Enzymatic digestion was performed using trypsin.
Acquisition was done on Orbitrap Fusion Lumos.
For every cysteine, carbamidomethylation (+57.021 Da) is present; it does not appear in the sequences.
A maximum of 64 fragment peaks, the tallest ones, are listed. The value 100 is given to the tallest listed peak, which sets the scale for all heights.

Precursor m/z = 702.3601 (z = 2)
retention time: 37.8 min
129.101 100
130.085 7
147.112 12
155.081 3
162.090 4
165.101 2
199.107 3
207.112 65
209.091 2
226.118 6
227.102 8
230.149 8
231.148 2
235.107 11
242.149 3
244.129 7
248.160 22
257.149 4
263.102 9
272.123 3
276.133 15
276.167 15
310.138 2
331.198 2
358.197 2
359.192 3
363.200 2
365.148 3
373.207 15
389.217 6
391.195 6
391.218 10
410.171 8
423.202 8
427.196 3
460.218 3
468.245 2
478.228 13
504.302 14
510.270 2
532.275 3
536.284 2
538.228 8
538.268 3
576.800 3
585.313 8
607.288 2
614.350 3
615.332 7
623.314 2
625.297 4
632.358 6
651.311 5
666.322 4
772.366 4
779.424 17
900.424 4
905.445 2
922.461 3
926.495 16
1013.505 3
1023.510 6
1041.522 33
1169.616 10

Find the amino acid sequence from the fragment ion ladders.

The precursor has m/z 702.3601 and charge 2+, which gives a neutral mass of 1402.706 Da.

y series read C-terminus first; origin at water plus a proton (19.018):
y1 147.112: +128.094 = K
y2 248.160: +101.048 = T
y3 391.218: +143.058 = E(+14.02)
y4 504.302: +113.084 = L/I
y5 632.358: +128.056 = Q
y6 779.424: +147.066 = F
y7 926.495: +147.071 = F
y8 1041.522: +115.027 = D
y9 1169.616: +128.094 = K
MH+ minus the last y ion: 234.10 = possibly A + Y, or F + S, or H + P (order not shown)

b ions, from the N-terminus, starting at a proton (1.007):
b2 235.107: +234.100 = possibly A + Y, or F + S, or H + P (order not shown)
b3 363.200: +128.093 = K
b4 478.228: +115.028 = D
b5 625.297: +147.069 = F
b6 772.366: +147.069 = F
b7 900.424: +128.058 = Q
b8 1013.505: +113.081 = L/I
From the last b ion to the whole peptide (MH+, less water): 372.20 = unidentified residues

Putting the steps together: {234.100}KDFFQLE(me)TK. This is not a full sequence. Leu and Ile weigh the same, so both are written L.

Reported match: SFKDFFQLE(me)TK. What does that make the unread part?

234.100 = SF (calculated 234.100)
The whole peptide comes to 1402.713 Da, against 1402.706 measured.

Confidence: 0.90
Marked peaks: 129.101 is y(1)-H2O | 207.112 is a(2) | 1041.522 is y(8) | 248.160 is y(2) | 779.424 is y(6) | 926.495 is y(7) | 276.133 is internal FQ | 373.207 is y(3)-H2O | 504.302 is y(4) | 478.228 is b(4) | 147.112 is y(1) | 235.107 is b(2) | 1169.616 is y(9) | 391.218 is y(3) | 263.102 is internal DF | 538.228 is internal DFFQ | 585.313 is y(9)²⁺ | 410.171 is internal DFF | 423.202 is internal FFQ | 230.149 is y(2)-H2O | 244.129 is internal KD | 130.085 is y(1)-NH3 | 615.332 is y(5)-NH3 | 391.195 is internal FKD | 389.217 is internal FQL | 632.358 is y(5) | 1023.510 is y(8)-H2O | 257.149 is internal LE(me) | 772.366 is b(6) | 625.297 is b(5) | 900.424 is b(7) | 1013.505 is b(8) | 242.149 is internal QL | 532.275 is internal FQLE(me) | 538.268 is internal FKDF | 460.218 is b(4)-H2O | 576.800 is y(9)-NH3²⁺ | 614.350 is y(5)-H2O | 363.200 is b(3) | 536.284 is internal FFQL | 358.197 is internal LE(me)T | 607.288 is b(5)-H2O